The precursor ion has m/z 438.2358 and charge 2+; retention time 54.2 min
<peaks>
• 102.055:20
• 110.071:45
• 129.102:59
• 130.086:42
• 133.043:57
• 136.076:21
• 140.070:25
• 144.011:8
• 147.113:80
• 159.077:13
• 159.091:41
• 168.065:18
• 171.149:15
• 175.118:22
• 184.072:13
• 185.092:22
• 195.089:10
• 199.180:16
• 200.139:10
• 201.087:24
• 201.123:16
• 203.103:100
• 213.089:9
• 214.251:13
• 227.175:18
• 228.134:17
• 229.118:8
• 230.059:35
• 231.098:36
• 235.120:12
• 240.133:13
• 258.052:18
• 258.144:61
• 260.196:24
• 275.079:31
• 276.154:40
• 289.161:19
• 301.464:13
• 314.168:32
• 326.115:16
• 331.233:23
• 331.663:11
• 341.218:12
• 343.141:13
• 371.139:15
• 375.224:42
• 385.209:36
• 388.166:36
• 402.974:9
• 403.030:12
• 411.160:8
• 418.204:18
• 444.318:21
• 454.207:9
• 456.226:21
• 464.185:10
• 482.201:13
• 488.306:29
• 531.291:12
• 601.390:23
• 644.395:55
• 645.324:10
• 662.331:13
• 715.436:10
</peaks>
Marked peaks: 147.113 y1 +K; 276.154 y2 +E; 375.224 y3 +V; 488.306 y4 +L; 601.390 y5 +L; 715.436 y6 +N; 275.079 b2 +C[Carbamidomethyl]N; 388.166 b3 +L; 129.102 y1-H2O; 130.086 y1-NH3; 258.144 y2-H2O; 258.052 b2-NH3; 371.139 b3-NH3; 133.043 a1; 341.218 internal NLL; 102.055 imm(E)
Possible sequences:
1. C[Carbamidomethyl]NLLVEK: very strong, 99%
Mods: carbamidomethylation on C1; Molecular formula: C37H66N10O12S; Calculated mass: 874.4582 Da; Precursor error: -1.4 ppm; Cleavages seen: 6 of 6; Observed mass: 874.457 Da; Order taken from the database: none

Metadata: Taxonomy: Sus scrofa domesticus. Protease for the digest: trypsin. Fragmentation: HCD; instrument: Q Exactive HF.